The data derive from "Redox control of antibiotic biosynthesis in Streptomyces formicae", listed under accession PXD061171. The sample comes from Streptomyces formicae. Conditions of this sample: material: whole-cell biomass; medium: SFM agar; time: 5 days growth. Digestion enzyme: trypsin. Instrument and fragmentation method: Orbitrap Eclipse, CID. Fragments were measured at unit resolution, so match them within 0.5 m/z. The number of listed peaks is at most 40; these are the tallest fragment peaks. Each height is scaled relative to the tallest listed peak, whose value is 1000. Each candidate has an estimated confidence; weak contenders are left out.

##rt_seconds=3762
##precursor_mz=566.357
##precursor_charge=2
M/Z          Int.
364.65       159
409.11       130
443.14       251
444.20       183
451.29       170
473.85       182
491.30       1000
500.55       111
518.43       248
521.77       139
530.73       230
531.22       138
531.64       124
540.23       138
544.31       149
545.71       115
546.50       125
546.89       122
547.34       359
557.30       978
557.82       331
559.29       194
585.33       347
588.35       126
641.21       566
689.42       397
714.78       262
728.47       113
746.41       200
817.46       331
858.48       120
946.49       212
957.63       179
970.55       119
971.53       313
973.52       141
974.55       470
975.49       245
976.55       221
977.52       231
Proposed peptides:
1. (tmtpro)-IEPTLVR | 0.95
Formula: C45[13C]7H91N11[15N]2O14; Theoretical neutral mass: 1130.6984 Da; Share of listed intensity explained: 20%; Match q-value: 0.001; Source protein: Cell division protein FtsI [Peptidoglycan synthetase] (KY5_2070c, A0A291Q6B5); Organism: Streptomyces formicae
Labelled peaks:
p-H2O(2+) 557.30
b2 547.34
y5 585.33
b6 957.63
b5 858.48